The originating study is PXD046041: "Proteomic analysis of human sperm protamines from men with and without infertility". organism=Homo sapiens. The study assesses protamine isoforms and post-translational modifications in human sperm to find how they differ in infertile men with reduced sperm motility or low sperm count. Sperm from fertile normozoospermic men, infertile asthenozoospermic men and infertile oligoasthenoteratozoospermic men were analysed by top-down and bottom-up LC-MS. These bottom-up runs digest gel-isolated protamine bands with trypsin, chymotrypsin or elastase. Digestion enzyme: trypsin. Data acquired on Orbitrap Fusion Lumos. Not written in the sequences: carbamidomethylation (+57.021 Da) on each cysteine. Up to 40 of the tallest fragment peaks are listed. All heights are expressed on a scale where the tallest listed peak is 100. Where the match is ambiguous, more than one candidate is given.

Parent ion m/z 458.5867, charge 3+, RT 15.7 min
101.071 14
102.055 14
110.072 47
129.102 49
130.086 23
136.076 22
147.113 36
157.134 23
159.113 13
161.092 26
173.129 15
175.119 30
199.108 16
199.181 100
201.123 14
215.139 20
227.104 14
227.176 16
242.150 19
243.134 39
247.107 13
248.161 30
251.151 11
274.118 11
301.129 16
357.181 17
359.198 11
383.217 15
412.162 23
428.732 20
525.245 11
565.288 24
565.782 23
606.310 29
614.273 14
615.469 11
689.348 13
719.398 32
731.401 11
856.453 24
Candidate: LIQYHLTQQ(deam)TK 0.55; LIQYHLTQ(deam)QTK 0.40
The peaks do not settle the modification site.
Protein's organism: Homo sapiens
Ion assignments, assuming the first: {"y1": 147.113, "y2": 248.161, "y5": 606.310, "y6": 719.398, "y7": 856.453, "y7++": 428.732, "b2": 227.176, "y1-H2O": 129.102, "y1-NH3": 130.086, "y9-H2O++": 565.288, "y9-NH3++": 565.782, "a2": 199.181, "int(LT)": 215.139, "int(IQ)": 242.150, "int(HL)": 251.151, "int(YH)": 301.129, "imm Q": 101.071, "imm H": 110.072, "imm Y": 136.076}